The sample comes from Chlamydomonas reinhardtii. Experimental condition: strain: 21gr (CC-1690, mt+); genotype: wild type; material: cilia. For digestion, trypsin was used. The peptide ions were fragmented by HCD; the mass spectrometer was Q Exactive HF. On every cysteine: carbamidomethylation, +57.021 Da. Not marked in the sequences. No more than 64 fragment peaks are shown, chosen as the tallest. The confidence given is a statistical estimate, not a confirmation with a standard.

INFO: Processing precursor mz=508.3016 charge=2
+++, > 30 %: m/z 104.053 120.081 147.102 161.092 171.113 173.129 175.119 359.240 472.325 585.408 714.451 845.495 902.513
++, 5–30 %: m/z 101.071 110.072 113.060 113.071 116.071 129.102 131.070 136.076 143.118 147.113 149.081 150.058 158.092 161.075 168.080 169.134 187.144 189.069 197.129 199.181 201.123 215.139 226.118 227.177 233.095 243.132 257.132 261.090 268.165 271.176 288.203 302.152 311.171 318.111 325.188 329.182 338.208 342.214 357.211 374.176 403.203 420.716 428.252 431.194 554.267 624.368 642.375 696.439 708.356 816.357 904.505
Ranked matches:
  LGMELLALR: 0.99
Modified residues: none; Precursor mass error: -0.9 ppm; Backbone bonds with an ion: 8 of 8; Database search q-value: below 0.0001; Neutral mass: 1014.589 Da; Residues whose order the peaks leave open: none
Annotated peaks: imm. M (104.053), y8 (902.513), y5 (585.408), y6 (714.451), y4 (472.325), y1 (175.119), y7 (845.495), y3 (359.240), b2 (171.113), int. ME (261.090), a2 (143.118), b4 (431.194), int. GM (189.069), int. GM-CO (161.075), y2-NH3 (271.176), int. LL-CO (199.181), int. ME-CO (233.095), int. GME (318.111), y1-NH3 (158.092), b3 (302.152), int. EL-CO (215.139), int. EL (243.132), y3-NH3 (342.214), y6-H2O (696.439), int. LL (227.177), y2 (288.203), int. MEL (374.176), a4 (403.203)